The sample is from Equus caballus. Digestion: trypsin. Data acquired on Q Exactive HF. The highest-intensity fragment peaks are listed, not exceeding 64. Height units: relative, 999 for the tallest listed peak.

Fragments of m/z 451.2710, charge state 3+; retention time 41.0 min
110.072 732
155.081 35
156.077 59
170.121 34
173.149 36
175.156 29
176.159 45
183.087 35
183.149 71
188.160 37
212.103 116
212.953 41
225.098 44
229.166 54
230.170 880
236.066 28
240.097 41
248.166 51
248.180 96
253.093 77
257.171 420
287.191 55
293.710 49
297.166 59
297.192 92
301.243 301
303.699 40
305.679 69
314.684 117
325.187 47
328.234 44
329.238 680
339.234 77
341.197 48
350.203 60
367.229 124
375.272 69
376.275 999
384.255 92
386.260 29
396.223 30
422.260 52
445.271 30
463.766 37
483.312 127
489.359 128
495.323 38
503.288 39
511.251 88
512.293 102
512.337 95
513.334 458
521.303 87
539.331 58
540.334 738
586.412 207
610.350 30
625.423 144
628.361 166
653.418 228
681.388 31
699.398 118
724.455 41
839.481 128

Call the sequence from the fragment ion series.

The neutral mass calculated from the precursor m/z 451.2710 and charge 3+ is 1350.791 Da.

Take water plus a proton (19.018) as the start and read the y series from the C-terminus:
y1 376.275: +357.257 = K(+229.16)
y2 513.334: +137.059 = H
y3 628.361: +115.027 = D
y4 699.398: +71.037 = A
MH+ exceeds the last y ion by 652.40, corresponding to an open gap

b fragments, read from the N-terminus, starting with one proton (1.007):
b1 329.238: +328.231 = V with the terminal +229.16
b3 483.312: +154.074 = tentatively G + P, order unknown
b4 540.334: +57.022 = G
b5 653.418: +113.084 = L/I
b6 724.455: +71.037 = A
b7 839.481: +115.026 = D
From the last b ion to the whole peptide (MH+, less water): 494.31 = tentatively H + K(+229.16), order unknown

What the steps support is [TMT6plex]-V[gap 154.074]GLADHK[TMT6plex]; they leave the rest open. I and L are not distinguished.

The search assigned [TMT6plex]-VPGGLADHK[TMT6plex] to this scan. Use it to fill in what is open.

Gap 154.074 -> PG (154.074)
Whole peptide: calculated 1350.803 Da, measured 1350.791.

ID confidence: near certain
Identified fragments:
376.275	y1
513.334	y2
257.171	y2 2+
628.361	y3
314.684	y3 2+
699.398	y4
350.203	y4 2+
463.766	y7 2+
512.293	y8 2+
329.238	b1
483.312	b3
540.334	b4
653.418	b5
724.455	b6
839.481	b7
495.323	y2-H2O
610.350	y3-H2O
305.679	y3-H2O 2+
681.388	y4-H2O
341.197	y4-H2O 2+
503.288	y8-H2O 2+
301.243	a1
512.337	a4
625.423	a5
445.271	precursor-H2O 3+
155.081	int PG
212.103	int PGG
225.098	int DH-CO
253.093	int DH
325.187	int PGGL
396.223	int PGGLA
511.251	int PGGLAD
110.072	imm. H
230.170	tag ion